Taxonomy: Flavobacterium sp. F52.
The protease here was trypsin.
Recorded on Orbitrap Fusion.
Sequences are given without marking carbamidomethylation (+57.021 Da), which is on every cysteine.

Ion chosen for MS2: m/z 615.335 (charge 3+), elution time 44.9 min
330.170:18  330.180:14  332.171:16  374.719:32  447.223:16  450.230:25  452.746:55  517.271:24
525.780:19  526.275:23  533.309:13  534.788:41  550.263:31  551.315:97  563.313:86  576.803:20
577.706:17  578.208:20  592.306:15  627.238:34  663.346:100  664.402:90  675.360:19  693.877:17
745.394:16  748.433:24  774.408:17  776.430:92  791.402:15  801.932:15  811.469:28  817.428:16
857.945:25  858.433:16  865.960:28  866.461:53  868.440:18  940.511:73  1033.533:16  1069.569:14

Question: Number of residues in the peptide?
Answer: Length: 16 residues.

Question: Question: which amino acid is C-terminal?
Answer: Lysine, i.e. K.

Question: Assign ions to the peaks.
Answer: 663.346: b6+, 551.315: y5+, 776.430: b7+, 664.402: y6+, 940.511: y8+, 452.746: b8++, 866.461: y15++ isotope, 534.788: y9++, 550.263: b5+, 811.469: y7+, 865.960: y15++, 748.433: a7+, 517.271: b9++, 526.275: y9-NH3++, 525.780: y9-H2O++, 817.428: y14++, 1033.533: b9+, 332.171: b6++, 533.309: y5-H2O+

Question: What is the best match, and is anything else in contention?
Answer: IPSHDLIQEFISLGFK, probability 0.99